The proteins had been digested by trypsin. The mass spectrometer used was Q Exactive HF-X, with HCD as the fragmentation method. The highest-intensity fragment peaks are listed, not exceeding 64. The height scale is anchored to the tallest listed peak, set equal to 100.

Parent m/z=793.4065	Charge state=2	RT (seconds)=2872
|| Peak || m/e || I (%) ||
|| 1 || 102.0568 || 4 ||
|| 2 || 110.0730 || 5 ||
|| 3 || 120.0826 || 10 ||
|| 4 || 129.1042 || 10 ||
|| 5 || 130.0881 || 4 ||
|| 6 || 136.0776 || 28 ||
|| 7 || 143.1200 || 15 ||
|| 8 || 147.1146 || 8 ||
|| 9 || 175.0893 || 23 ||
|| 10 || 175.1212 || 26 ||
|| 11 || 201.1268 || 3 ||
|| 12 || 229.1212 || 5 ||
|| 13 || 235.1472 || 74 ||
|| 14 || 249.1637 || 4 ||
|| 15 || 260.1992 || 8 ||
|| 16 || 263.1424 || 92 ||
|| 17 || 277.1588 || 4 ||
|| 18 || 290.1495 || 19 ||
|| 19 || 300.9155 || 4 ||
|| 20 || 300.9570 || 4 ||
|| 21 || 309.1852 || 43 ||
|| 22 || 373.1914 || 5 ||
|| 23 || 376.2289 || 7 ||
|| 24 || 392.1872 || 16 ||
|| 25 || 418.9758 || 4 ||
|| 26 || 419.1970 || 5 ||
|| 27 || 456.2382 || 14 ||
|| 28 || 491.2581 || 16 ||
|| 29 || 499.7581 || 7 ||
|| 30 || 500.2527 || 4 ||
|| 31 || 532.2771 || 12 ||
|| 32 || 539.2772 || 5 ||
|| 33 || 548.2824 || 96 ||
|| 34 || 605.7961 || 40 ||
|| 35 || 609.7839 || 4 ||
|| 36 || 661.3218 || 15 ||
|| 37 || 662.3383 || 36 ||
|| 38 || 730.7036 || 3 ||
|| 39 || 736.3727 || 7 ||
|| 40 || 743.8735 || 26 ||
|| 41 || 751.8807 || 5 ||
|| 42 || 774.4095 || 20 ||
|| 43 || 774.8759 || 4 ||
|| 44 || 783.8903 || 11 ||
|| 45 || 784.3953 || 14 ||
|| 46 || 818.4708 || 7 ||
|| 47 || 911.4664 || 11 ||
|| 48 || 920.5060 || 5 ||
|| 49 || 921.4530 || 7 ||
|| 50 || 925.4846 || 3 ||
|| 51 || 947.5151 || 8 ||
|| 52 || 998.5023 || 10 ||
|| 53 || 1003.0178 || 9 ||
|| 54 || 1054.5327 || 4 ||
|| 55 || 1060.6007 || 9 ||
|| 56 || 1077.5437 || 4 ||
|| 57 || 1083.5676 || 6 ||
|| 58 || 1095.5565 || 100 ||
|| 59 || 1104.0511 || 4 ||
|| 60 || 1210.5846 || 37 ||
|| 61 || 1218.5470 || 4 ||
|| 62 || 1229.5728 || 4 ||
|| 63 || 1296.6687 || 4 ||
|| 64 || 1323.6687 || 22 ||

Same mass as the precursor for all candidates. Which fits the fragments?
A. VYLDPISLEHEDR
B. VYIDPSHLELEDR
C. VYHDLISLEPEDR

It's B: VYIDPSHLELEDR.

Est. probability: 99%
Ion assignments:
ion	m/z
y(1)	175.1212
y(2)	290.1495
y(3)	419.1970
y(4)	532.2771
y(5)	661.3218
y(6)	774.4095
y(7)	911.4664
y(7)^2+	456.2382
y(8)	998.5023
y(8)^2+	499.7581
y(9)	1095.5565
y(9)^2+	548.2824
y(10)	1210.5846
y(10)^2+	605.7961
y(11)	1323.6687
y(11)^2+	662.3383
y(12)^2+	743.8735
b(2)	263.1424
b(3)	376.2289
b(4)	491.2581
b(8)	925.4846
b(9)	1054.5327
b(11)	1296.6687
y(9)-18	1077.5437
y(9)-18^2+	539.2772
a(2)	235.1472
precursor-18^2+	784.3953
ID-28 internal	201.1268
ID internal	229.1212
YI-28 internal	249.1637
YI internal	277.1588
YID internal	392.1872
E immonium	102.0568
H immonium	110.0730
Y immonium	136.0776